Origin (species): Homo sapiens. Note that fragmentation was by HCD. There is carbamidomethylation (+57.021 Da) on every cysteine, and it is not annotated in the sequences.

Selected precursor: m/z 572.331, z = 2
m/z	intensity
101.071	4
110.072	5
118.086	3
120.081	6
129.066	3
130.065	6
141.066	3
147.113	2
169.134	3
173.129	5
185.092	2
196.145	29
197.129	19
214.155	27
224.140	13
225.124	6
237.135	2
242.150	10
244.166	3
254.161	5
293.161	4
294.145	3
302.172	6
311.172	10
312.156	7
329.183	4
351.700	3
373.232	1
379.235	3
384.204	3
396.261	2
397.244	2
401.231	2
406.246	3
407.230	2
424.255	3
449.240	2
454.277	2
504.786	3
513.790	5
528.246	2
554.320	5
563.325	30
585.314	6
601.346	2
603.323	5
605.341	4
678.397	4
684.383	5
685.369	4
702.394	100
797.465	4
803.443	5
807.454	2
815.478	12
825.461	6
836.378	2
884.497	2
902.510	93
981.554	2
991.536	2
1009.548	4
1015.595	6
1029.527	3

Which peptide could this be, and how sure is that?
{"QLSLPRFPSV": "secure, 99%"}

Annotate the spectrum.
101.071 (a1) | 118.086 (y1) | 120.081 (immonium F) | 185.092 (internal PS) | 214.155 (a2) | 224.140 (b2-18) | 225.124 (b2-17) | 242.150 (b2) | 254.161 (internal PR) | 302.172 (y3) | 311.172 (b3-18) | 312.156 (b3-17) | 329.183 (b3) | 351.700 (y6^2+) | 401.231 (internal PRF) | 424.255 (b4-18) | 449.240 (y4) | 454.277 (internal SLPR) | 504.786 (b9-18^2+) | 513.790 (b9^2+) | 563.325 (precursor-18^2+) | 585.314 (internal PRFPS) | 605.341 (y5) | 678.397 (b6-17) | 684.383 (y6-18) | 685.369 (y6-17) | 702.394 (y6) | 797.465 (y7-18) | 815.478 (y7) | 825.461 (b7-17) | 884.497 (y8-18) | 902.510 (y8) | 1009.548 (b9-17) | 1015.595 (y9)

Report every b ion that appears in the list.
b2, b3 and b9.

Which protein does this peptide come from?
Proline-rich protein 4 (PRR4, Q16378), residues 101 to 110.

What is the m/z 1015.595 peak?
The identity of the m/z 1015.595 peak is y9: the last 9 residues (LSLPRFPSV), charge 1+.

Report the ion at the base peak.
The signal at m/z 702.394 is annotated y6: the last 6 residues (PRFPSV), charge 1+.